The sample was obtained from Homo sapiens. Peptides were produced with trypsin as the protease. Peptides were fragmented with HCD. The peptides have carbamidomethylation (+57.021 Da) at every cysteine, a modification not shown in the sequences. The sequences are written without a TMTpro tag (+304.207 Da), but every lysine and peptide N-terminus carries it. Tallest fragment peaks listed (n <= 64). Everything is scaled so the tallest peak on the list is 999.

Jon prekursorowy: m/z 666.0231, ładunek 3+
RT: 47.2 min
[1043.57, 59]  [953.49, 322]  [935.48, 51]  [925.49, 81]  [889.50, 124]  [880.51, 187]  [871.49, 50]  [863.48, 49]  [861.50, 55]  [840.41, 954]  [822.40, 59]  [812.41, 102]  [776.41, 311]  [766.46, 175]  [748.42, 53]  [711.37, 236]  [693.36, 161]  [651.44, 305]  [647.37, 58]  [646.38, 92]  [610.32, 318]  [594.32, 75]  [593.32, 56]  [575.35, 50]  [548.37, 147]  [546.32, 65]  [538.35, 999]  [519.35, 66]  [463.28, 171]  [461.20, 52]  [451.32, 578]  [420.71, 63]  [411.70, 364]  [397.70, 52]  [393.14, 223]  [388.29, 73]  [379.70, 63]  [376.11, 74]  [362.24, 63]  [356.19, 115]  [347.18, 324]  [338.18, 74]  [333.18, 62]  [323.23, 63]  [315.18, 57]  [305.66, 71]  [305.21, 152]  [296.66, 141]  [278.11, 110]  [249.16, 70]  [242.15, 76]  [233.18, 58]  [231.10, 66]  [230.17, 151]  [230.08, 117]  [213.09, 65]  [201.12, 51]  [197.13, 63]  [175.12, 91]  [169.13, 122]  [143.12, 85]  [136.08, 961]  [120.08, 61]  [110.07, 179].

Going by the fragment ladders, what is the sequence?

Charge 3+ and m/z 666.0231 put the neutral mass of the precursor at 1995.047 Da.

Take water plus a proton (19.018) as the start and read the y series from the C-terminus:
y1 451.32: +432.30 = K(+304.21)
y2 538.35: +87.03 = S
y3 651.44: +113.09 = L/I
y4 766.46: +115.02 = D
y5 880.51: +114.05 = N
y6 1043.57: +163.06 = Y
Mass difference, last y ion to MH+: 952.48 = an unassigned stretch

The b-ion series, read from the N-terminus, with a start of 1.007 (one proton):
b1 362.24: +361.23 = G with the terminal +304.21
b2 463.28: +101.04 = T
b3 610.32: +147.04 = M(+15.99)
b4 711.37: +101.05 = T
b5 840.41: +129.04 = E
b6 953.49: +113.08 = L/I

GTM(+15.99)TEIYNDLSK, calculated mass 1995.048 Da, is the peptide that was matched. These steps cannot tell L from I.

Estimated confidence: 0.99
Ions assigned: imm. Y at 136.08, internal-LS at 201.12, internal-TE-H2O at 213.09, internal-ND at 230.08, internal-TE at 231.10, internal-YN at 278.11, whole tag at 305.21, b1 at 362.24, internal-YND at 393.14, y1 at 451.32, b2 at 463.28, y2 at 538.35, b3-CH4SO at 546.32, b3 at 610.32, b4-CH4SO at 647.37, y3 at 651.44, b4-H2O at 693.36, b4 at 711.37, y4 at 766.46, b5-CH4SO at 776.41, a5 at 812.41, b5-H2O at 822.40, b5 at 840.41, y5-NH3 at 863.48, y5 at 880.51, b6-CH4SO at 889.50, a6 at 925.49, b6-H2O at 935.48, b6 at 953.49, y6 at 1043.57